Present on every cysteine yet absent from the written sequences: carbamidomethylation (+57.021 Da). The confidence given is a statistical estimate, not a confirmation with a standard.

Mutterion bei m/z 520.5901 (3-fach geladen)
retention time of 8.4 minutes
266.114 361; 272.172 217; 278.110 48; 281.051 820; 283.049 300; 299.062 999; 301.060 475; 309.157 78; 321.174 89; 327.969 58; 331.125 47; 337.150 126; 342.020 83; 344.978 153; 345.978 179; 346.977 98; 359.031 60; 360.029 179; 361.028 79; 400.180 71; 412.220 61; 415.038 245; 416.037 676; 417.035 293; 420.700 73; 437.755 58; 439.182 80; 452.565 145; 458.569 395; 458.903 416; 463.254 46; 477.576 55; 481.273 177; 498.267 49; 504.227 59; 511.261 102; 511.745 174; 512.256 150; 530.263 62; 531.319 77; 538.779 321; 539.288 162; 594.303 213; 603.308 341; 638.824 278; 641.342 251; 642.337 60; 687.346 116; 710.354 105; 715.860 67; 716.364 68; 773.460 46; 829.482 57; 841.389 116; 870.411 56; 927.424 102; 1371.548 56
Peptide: EGPAEDSTNKEAIAK, almost certain
Modified residues: none | Precursor error: +0.6 ppm | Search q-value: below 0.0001 | Precursor neutral mass: 1558.748 Da | Order not fixed by the main ion series: N9-K10, E11-K15
Fragment matches: 266.114 b3-H2O; 337.150 b4-H2O; 437.755 y8++; 458.569 y13+++; 458.903 y13+++ isotope; 477.576 y14+++; 481.273 y9++; 530.263 y10-NH3++; 531.319 y5; 538.779 y10++; 594.303 y11-H2O++; 603.308 y11++; 638.824 y12++; 687.346 y13++; 715.860 y14++; 716.364 y14++ isotope; 773.460 y7

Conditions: Protease used: trypsin. The instrument was Orbitrap Exploris 480, and the fragmentation method was HCD.